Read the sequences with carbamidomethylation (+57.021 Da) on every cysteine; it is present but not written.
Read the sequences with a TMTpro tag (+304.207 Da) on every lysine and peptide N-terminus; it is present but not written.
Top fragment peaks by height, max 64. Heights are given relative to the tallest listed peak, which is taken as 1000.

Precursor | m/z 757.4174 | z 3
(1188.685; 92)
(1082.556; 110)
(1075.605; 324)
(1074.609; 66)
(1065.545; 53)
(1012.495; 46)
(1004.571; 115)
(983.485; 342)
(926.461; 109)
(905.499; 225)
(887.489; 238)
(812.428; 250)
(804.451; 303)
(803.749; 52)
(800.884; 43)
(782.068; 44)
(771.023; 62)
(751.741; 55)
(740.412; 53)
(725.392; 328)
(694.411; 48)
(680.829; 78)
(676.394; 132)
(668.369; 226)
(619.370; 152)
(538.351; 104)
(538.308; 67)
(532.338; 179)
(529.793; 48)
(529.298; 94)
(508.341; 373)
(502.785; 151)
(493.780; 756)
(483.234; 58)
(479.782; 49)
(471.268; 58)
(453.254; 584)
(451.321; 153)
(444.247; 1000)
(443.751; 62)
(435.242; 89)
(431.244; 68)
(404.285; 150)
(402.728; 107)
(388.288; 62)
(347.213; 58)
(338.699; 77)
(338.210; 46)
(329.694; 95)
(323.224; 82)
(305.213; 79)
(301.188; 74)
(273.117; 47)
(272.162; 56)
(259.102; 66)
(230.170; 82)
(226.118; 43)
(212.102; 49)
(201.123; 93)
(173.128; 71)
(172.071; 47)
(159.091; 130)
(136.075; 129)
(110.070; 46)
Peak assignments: y1 +K at 451.321 | y2 +G at 508.341 | y3 +C at 668.369 | y4 +G at 725.392 | y5 +S at 812.428 | y6 +N at 926.461 | y7 +G at 983.485 | y8 +V at 1082.556 | b1 +V at 404.285 | b2 +Q at 532.338 | b3 +S at 619.370 | b4 +G at 676.394 | b5 +Q at 804.451 | b6 +T at 905.499 | b7 +V at 1004.571 | b8 +A at 1075.605 | b9 +L at 1188.685 | y7-H2O²⁺ at 483.234 | y8-NH3 at 1065.545 | b6-H2O at 887.489 | precursor-NH3³⁺ at 751.741 | internal GN at 172.071 | internal TV-CO at 173.128 | internal TV at 201.123 | internal GNS at 259.102 | internal TVA at 272.162 | internal QSG at 273.117 | whole tag at 305.213
Rank 1: VQSGQTVALVGNSGCGK
Estimated probability: 99%
Could also be: none in contention
Formula: C83[13C]14H166N24[15N]4O31S; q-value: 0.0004; Protein: ATP-dependent translocase ABCB1 (ABCB1, P08183); Taxon: Homo sapiens; Observed mass: 2269.230 Da; Residues whose order the peaks leave open: none

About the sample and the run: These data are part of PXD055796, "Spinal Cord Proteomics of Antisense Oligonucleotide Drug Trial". Organism of origin: Homo sapiens. Experimental condition: run type: fraction series; material: spinal cord tissue; extract: high-pH reversed-phase peptide fraction; fraction: 05. Protease for the digest: trypsin. The mass spectrometer used was Orbitrap Astral, with HCD as the fragmentation method.